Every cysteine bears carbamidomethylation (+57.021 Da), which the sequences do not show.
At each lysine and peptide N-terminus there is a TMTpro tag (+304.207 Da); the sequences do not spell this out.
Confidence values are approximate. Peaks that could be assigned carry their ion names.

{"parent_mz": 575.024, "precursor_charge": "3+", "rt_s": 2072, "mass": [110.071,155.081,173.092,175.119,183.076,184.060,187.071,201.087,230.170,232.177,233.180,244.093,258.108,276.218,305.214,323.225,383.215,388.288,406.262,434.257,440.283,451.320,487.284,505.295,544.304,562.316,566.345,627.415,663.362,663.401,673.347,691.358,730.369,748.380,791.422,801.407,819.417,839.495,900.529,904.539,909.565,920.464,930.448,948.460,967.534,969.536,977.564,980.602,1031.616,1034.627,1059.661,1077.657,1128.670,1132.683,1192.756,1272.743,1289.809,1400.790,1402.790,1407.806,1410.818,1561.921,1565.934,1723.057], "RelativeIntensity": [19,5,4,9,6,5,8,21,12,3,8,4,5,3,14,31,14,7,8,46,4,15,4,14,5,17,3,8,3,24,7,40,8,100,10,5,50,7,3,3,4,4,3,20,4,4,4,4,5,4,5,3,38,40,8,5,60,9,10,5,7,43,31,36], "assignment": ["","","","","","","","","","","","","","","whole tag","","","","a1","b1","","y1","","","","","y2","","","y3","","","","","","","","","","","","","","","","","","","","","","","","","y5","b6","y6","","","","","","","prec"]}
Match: EPPKPDK (99%)
Molecular formula: C60[13C]21H134N12[15N]6O21

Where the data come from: In terms of species, the sample is from Rattus norvegicus. Sample conditions: material: hippocampus; time: aged (70 weeks old at start); tmt mix: ethanol gavage and water gavage rats; fraction: 3. Digestion enzyme: trypsin. The instrument was Q Exactive HF.